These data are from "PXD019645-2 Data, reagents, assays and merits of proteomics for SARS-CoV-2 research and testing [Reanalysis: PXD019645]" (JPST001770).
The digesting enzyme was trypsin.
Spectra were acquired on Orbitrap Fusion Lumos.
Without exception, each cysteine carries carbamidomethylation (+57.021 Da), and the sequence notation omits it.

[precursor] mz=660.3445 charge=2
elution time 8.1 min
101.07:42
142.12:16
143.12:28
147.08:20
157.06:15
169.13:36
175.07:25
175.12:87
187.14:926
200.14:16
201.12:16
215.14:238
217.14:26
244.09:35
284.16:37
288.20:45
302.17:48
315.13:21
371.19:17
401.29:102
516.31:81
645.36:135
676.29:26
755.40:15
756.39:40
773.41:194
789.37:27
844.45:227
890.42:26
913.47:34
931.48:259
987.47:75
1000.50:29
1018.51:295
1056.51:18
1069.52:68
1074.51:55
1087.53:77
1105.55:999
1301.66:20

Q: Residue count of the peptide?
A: Its length is 12 residues.

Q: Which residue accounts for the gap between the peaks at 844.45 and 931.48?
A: It works out to 87.03, which fits serine (S) (residue mass 87.03).

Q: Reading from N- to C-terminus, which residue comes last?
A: Arginine, symbol R.

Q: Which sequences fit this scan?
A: TLSSSAQEDIIR
Conf.: 99%

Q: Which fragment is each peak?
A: y1 175.12 | y2 288.20 | y3 401.29 | y4 516.31 | y5 645.36 | y6 773.41 | y7 844.45 | y8 931.48 | y9 1018.51 | y10 1105.55 | b2 215.14 | b3 302.17 | y6-H2O 755.40 | y6-NH3 756.39 | y8-H2O 913.47 | y9-H2O 1000.50 | y10-H2O 1087.53 | b3-H2O 284.16 | b4-H2O 371.19 | a2 187.14 | int. SS-CO 147.08 | int. SS-H2O 157.06 | int. SS 175.07 | int. LS 201.12 | Imm-Q 101.07